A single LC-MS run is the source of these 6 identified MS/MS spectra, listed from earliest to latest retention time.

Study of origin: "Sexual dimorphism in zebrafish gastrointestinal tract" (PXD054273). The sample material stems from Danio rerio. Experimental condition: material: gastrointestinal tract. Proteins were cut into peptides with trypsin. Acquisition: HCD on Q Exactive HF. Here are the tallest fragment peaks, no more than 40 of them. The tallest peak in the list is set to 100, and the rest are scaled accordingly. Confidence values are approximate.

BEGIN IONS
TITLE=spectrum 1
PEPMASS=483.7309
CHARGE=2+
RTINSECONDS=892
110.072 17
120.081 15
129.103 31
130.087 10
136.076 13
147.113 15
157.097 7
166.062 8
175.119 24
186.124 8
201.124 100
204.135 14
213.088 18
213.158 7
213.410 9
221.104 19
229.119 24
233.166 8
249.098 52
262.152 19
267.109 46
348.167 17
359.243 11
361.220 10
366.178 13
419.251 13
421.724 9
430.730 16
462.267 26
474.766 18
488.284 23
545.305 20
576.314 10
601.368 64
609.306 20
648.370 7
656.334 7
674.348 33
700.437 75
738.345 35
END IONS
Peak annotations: y1 +R (175.12), y2 +S (262.15), y3 +V (361.22), y4 +T (462.27), y5 +M[Oxidation] (609.31), y6 +E (738.35), b2 +DL (229.12), y5-CH4SO (545.31), y6-CH4SO (674.35), a2 (201.12)
Best candidate: DLEM[Oxidation]TVSR
Match probability: 0.99
Other contenders: none found
Intensity explained: 35%
Precursor neutral mass: 965.447 Da
Residues the ladder does not order: D1-L2

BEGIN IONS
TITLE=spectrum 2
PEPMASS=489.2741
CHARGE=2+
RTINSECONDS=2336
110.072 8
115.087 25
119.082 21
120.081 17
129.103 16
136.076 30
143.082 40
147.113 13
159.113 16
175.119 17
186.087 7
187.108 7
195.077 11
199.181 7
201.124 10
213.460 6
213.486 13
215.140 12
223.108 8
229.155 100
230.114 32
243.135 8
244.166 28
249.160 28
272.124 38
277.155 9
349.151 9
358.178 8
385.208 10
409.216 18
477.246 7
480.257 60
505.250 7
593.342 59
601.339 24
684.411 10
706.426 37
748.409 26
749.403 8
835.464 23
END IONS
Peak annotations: y1 +R (175.12), y3 +AY (409.22), y4 +A (480.26), y5 +L (593.34), y6 +L (706.43), y7 +E (835.46), b2 +AA (143.08), b3 +E (272.12), b4 +L (385.21), a2 (115.09), internal EL-CO (215.14), internal EL (243.14), Y immonium (136.08)
Best candidate: AAELLAAYR
Match probability: 0.99
Other contenders: none found
Intensity explained: 45%
Precursor neutral mass: 976.534 Da
Residues the ladder does not order: A7-Y8

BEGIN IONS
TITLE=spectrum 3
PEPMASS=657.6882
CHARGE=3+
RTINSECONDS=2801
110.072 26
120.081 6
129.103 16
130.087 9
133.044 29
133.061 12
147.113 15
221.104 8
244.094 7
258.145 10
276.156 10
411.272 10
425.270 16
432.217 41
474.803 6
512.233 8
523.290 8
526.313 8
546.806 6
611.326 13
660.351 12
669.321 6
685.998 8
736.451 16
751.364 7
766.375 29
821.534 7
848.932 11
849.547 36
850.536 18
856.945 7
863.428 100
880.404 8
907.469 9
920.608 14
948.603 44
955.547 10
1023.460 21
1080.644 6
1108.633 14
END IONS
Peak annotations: y1 +K (147.11), y6 (669.32), y7 +P (766.38), y8 +P (863.43), y8++ (432.22), y9 +C[Carbamidomethyl] (1023.46), y9++ (512.23), b5 (526.31), b7 +PL (736.45), b8++ +L (425.27), b9 +V (948.60), b9++ (474.80), b10 +C[Carbamidomethyl] (1108.63), y1-H2O (129.10), y1-NH3 (130.09), y15-NH3++ (856.95), a9 (920.61), a10 (1080.64), C(cam) immonium (133.04)
Best candidate: AGLQRPLLVC[Carbamidomethyl]PPNSSYAK
Match probability: 0.90
Other contenders: none found
Intensity explained: 63%
Precursor neutral mass: 1970.043 Da
Residues the ladder does not order: A1-R5, P6-L7, N13-A17

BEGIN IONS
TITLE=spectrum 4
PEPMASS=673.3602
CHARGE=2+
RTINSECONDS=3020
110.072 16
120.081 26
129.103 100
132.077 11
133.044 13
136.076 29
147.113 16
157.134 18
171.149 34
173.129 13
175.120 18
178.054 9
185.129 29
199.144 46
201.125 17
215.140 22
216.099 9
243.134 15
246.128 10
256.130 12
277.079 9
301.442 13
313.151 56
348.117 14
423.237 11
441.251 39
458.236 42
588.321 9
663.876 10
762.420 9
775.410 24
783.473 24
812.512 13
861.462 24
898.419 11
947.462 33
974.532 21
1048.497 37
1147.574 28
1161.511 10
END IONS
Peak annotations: y1 +R (175.12), y4 +PGE (458.24), y9 (947.46), y10 +T (1048.50), y11 +V (1147.57), b2 +VV (199.14), b8 (775.41), a2 (171.15), F immonium (120.08)
Best candidate: VVVTGDGFIPGER
Match probability: 0.99
Other contenders: none found
Intensity explained: 32%
Precursor neutral mass: 1344.706 Da
Residues the ladder does not order: G5-F8, P10-E12

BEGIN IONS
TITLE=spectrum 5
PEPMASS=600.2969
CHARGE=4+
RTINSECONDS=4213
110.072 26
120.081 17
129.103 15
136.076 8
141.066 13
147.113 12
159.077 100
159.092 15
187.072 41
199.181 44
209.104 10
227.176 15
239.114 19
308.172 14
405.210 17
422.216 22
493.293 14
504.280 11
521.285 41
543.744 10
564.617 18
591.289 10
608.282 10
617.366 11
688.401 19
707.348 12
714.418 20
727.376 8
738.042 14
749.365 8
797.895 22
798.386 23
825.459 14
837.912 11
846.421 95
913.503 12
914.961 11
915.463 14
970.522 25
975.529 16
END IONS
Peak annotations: y1 +K (147.11), y4 +GNS (405.21), y5 +V (504.28), y6 +L (617.37), y7 +A (688.40), y8 +H (825.46), y13++ (749.37), y14++ +P (797.90), y15++ +P (846.42), y15+++ (564.62), y21+++ (738.04), b2 +DA (187.07), b7 (608.28), b8 +V (707.35), y1-H2O (129.10), y15-NH3++ (837.91), a2 (159.08), internal AH (209.10), internal VAH (308.17), H immonium (110.07), W immonium (159.09)
Best candidate: DAGGVAHVPPGWDQWHALVGNSK
Match probability: 0.99
Other contenders: none found
Intensity explained: 59%
Precursor neutral mass: 2397.158 Da
Residues the ladder does not order: D1-A2, G3-H7, G11-W15, G20-S22

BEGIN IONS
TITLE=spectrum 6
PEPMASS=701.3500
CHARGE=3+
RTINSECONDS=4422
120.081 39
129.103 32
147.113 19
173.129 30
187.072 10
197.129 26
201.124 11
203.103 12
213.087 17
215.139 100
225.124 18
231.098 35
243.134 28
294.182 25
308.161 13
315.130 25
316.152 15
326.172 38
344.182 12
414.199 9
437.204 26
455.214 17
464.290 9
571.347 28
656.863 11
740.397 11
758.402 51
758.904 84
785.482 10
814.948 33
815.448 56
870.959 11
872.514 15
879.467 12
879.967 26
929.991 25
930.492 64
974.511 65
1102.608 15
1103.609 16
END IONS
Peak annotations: y1 +K (147.11), y5 (571.35), y7 +TL (785.48), y8 +S (872.51), b2 +SL (201.12), b3 +D (316.15), y1-H2O (129.10), a2 (173.13), F immonium (120.08)
Best candidate: SLDFTYDPSGFSTLPDLVK
Match probability: 0.90
Other contenders: none found
Intensity explained: 18%
Precursor neutral mass: 2101.028 Da
Residues the ladder does not order: S1-L2, F4-F11, T13-L14, P15-V18
Probably mixed in: ELTELGEQVKPHFEGIFK (3+, m/z 701.04): b2 (243.13), y2 (294.18), b3 (344.18), y4 (464.29), y6 (740.40), y8 (974.51), y9 (1102.61)